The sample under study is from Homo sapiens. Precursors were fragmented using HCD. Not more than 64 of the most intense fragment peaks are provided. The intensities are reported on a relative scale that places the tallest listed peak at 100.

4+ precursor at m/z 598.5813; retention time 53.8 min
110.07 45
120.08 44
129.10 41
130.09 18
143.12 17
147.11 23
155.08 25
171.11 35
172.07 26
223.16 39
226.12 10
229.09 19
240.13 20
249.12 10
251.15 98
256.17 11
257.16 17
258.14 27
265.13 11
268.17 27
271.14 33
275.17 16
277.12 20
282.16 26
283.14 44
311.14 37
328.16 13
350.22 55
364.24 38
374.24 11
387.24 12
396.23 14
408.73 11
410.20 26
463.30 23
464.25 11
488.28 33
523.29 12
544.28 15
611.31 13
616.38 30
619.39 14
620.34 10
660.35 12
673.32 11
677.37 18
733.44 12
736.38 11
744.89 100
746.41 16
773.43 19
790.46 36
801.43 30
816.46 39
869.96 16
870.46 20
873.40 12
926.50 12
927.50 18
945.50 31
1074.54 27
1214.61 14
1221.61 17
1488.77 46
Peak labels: 110.07 [immonium H], 120.08 [immonium F], 129.10 [y1-H2O], 130.09 [y1-NH3], 143.12 [a2], 147.11 [y1], 155.08 [internal PG], 171.11 [b2], 172.07 [internal GN], 223.16 [internal IH-CO], 229.09 [internal GNG], 249.12 [internal FE-CO], 251.15 [internal IH], 256.17 [internal GVV], 257.16 [a3], 258.14 [y2-NH3], 268.17 [internal LPG], 271.14 [internal NGV], 275.17 [y2], 277.12 [internal FE], 328.16 [internal GNGV], 350.22 [internal VIH], 364.24 [internal IHL], 374.24 [y3], 408.73 [y7++], 463.30 [internal VIHL], 464.25 [y8-H2O++], 488.28 [y4], 523.29 [b6-NH3], 544.28 [internal PGLFE], 611.31 [y10++], 616.38 [y5], 673.32 [internal PGLFEE], 736.38 [y13-NH3++], 744.89 [y13++], 773.43 [b8-NH3], 790.46 [b8], 801.43 [y14++], 816.46 [y7], 869.96 [y15++], 870.46 [y15++ 13C], 926.50 [y16++], 927.50 [y8-H2O], 945.50 [y8], 1074.54 [y9], 1221.61 [y10], 1488.77 [y13]
ID: IGNGVVIHLPGLFEEAEKNVQK - secure, 99%
Mods: none | Bonds covered: 14 of 21 | Organism: Homo sapiens | Observed mass: 2390.296 Da | Order not shown by the fragments: I1-G2, N3-V6, P10-L12, A16-E17